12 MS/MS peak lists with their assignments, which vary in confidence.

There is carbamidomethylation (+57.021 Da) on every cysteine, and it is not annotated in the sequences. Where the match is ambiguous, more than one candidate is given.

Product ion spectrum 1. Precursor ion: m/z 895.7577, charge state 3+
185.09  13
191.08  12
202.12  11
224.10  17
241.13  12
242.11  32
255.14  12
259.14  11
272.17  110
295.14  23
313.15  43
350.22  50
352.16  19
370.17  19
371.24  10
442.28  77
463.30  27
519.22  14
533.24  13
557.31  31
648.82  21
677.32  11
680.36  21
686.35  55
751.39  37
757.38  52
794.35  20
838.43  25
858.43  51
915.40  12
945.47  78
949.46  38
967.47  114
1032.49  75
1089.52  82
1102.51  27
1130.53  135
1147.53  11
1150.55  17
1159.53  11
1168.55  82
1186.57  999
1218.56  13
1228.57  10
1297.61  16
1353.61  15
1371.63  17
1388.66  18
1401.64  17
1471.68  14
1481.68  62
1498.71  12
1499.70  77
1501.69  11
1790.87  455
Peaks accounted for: none
Top hit: no peptide assigned

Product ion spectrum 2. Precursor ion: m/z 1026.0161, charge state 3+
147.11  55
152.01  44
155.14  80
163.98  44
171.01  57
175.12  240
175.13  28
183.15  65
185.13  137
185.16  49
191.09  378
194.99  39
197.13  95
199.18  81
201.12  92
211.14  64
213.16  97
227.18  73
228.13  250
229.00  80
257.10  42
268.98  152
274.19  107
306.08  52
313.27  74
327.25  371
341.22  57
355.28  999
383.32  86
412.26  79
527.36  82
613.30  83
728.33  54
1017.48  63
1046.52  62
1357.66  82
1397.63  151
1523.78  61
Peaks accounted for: none
Top hit: unknown

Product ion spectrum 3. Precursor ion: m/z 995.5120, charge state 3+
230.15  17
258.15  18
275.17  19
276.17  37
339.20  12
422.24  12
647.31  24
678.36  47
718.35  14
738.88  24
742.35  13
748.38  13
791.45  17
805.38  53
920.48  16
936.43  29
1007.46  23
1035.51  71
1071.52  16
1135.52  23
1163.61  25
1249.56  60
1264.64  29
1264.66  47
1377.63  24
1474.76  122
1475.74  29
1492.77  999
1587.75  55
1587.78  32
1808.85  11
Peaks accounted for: none
Top hit: unidentified

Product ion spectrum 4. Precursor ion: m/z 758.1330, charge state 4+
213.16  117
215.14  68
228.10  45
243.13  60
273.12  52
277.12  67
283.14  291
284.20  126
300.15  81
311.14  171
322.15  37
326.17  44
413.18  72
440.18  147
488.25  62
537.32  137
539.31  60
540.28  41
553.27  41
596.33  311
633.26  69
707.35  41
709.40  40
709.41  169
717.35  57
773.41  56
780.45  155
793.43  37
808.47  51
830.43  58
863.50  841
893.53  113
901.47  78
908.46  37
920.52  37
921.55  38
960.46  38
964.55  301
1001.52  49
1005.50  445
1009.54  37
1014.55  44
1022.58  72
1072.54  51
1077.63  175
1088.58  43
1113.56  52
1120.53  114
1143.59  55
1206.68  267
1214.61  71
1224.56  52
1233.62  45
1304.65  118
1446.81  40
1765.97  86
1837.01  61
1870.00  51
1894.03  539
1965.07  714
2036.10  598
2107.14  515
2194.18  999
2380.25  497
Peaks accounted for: 488.25: y8++ | 773.41: y14++ | 1072.54: y20++ | 326.17: b3-H2O+
Top hit: ETIAFPLNGNAQDLLMGAPTEVDESRLK (tentative)

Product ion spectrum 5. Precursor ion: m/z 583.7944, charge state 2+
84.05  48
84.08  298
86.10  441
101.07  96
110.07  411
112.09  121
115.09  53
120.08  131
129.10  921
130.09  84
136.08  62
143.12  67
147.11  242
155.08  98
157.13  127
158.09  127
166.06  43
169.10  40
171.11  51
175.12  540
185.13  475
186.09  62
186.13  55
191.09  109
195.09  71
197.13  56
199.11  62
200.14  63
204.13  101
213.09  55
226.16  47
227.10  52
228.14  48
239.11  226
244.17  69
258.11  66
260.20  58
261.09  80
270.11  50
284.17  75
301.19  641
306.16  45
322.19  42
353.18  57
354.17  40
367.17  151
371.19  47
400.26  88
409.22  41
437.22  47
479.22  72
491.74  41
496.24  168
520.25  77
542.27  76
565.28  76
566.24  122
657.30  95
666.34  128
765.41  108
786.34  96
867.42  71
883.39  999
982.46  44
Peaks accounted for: none
Top hit: no confident match

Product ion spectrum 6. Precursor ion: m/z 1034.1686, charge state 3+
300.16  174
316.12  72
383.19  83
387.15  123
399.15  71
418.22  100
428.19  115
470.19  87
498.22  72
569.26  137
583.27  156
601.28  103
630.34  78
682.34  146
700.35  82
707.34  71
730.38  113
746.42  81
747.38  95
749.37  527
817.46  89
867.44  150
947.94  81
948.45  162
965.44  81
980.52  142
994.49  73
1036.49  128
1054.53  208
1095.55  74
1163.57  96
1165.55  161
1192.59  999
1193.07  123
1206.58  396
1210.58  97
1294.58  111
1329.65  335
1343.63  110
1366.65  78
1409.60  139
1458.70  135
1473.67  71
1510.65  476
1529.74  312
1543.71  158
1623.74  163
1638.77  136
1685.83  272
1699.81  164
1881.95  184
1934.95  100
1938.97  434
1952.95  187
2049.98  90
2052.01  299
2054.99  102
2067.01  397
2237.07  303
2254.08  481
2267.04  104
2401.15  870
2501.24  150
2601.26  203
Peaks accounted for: none
Top hit: no reliable match

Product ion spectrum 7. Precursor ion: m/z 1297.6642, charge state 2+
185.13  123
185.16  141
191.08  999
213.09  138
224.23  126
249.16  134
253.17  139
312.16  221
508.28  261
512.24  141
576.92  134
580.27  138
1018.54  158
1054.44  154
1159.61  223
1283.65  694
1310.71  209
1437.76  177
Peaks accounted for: none
Top hit: no reliable match

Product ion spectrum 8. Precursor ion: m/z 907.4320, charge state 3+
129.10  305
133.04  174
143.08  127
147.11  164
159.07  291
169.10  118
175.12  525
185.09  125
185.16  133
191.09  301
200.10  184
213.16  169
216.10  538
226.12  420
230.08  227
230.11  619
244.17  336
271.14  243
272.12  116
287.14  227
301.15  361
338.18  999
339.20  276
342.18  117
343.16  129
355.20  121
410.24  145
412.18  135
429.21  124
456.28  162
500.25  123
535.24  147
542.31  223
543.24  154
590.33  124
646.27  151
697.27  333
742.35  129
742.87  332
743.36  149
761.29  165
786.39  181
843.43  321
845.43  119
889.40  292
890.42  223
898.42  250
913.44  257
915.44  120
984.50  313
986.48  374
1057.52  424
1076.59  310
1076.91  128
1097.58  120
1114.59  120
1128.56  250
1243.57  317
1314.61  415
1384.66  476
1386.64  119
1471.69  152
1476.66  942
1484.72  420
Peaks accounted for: none
Top hit: not identified

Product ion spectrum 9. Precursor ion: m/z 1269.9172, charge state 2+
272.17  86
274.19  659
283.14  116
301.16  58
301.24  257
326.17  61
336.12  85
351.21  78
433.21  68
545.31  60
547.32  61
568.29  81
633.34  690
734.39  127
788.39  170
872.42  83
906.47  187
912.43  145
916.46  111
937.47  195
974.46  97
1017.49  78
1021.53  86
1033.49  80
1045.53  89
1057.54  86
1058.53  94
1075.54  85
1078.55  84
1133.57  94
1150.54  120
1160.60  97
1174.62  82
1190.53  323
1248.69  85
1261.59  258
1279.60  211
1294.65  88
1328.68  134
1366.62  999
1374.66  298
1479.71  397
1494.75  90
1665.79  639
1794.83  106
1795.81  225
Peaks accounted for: none
Top hit: unidentified

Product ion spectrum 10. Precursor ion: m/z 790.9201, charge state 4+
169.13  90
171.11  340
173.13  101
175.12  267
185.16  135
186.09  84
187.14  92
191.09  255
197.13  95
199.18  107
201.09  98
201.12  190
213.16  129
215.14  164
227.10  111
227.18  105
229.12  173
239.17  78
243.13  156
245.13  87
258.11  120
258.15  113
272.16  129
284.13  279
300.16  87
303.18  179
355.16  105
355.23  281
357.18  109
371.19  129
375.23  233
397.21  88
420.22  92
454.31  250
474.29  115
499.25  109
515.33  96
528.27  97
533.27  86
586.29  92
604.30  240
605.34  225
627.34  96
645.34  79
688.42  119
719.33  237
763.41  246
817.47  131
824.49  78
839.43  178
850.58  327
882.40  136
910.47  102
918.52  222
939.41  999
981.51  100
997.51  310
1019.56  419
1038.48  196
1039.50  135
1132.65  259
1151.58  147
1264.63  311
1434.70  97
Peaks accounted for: none
Top hit: no peptide assigned

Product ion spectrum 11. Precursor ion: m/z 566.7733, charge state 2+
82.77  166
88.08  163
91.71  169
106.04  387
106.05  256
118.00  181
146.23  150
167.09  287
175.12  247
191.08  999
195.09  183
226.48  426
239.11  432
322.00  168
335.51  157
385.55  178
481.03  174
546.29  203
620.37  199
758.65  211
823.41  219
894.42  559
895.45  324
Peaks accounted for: 894.42: y7+ | 239.11: b2+ | 175.12: y1+ | 546.29: y4+
Top hit: THANYPHHR (fairly confident)
Modified residues: none
Error: -0.2 ppm
Matched intensity: 22%

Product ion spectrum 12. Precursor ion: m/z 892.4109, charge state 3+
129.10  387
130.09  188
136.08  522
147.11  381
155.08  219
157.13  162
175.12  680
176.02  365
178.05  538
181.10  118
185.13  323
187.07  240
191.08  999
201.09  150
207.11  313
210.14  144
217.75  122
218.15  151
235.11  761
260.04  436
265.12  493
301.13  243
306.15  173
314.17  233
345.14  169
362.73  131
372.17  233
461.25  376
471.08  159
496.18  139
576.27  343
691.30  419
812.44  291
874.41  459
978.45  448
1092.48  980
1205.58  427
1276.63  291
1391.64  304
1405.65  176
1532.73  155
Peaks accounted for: none
Top hit: no reliable match

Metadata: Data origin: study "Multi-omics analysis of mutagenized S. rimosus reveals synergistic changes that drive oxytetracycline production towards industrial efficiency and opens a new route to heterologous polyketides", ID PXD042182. The biological source of the sample is Streptomyces rimosus subsp. rimosus. The digestion used trypsin. Which instrument? Q Exactive HF. Fragment m/z values are singly charged equivalents where a charge could be assigned, and as recorded otherwise.